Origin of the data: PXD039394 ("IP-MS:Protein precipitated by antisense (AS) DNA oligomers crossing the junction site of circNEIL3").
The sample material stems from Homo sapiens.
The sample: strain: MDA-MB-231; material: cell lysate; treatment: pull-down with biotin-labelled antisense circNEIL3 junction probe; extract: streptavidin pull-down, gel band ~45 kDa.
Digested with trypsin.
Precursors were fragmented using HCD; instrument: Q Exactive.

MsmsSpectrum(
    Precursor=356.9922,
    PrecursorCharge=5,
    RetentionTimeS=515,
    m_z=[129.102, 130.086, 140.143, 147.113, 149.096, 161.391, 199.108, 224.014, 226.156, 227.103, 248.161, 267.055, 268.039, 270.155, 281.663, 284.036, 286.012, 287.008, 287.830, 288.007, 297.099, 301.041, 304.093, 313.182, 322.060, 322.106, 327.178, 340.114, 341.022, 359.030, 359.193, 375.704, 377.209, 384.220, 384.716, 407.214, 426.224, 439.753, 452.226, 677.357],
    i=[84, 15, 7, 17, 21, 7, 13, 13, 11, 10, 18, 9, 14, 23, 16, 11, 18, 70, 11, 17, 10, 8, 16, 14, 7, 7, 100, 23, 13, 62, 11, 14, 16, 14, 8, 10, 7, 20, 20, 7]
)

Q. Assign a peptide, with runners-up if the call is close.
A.
1. RRPENPKPQ(+0.98)DGKETK	probable, 95%

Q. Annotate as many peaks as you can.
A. y1-H2O = 129.102, y1-NH3 = 130.086, y1 = 147.113, y2 = 248.161, b4(2+) = 270.155, y5(2+) = 281.663, b5(2+) = 327.178, y3-H2O = 359.193, b6(2+) = 375.704, y3 = 377.209, b10(3+) = 407.214, b11(3+) = 426.224, b7(2+) = 439.753, y8(2+) = 452.226, y6 = 677.357

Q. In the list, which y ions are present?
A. y1, y2, y3, y5, y6 and y8.

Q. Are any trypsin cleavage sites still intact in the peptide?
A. The chain stayed uncut after R1 and K12, which makes 2.